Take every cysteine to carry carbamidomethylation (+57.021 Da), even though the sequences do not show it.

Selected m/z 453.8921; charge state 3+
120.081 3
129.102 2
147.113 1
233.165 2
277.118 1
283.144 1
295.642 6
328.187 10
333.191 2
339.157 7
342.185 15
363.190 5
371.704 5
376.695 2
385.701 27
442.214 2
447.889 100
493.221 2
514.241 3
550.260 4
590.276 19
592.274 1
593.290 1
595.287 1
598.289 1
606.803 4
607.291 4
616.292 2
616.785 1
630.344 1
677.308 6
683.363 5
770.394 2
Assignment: FLREHSPCWK [0.99]
Calculated monoisotopic mass: 1358.6554 Da; Explained intensity: 85%; Bond coverage: 7 of 9; Precursor neutral mass: 1358.654 Da
Peaks accounted for:
| m/z | ion |
|---|---|
| 120.081 | imm(F) |
| 129.102 | y1-18 |
| 147.113 | y1 |
| 233.165 | a2 |
| 295.642 | y4^2 |
| 333.191 | y2 |
| 339.157 | y5^2 |
| 342.185 | b5^2 |
| 376.695 | b6-18^2 |
| 385.701 | b6^2 |
| 447.889 | precursor-18^3 |
| 493.221 | y3 |
| 514.241 | b8^2 |
| 550.260 | y8^2 |
| 590.276 | y4 |
| 606.803 | y9^2 |
| 677.308 | y5 |
| 683.363 | b5 |
| 770.394 | b6 |

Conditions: The sample: run type: standard. MS/MS fragmentation: HCD. No biological sample was used; the peptides were synthesised.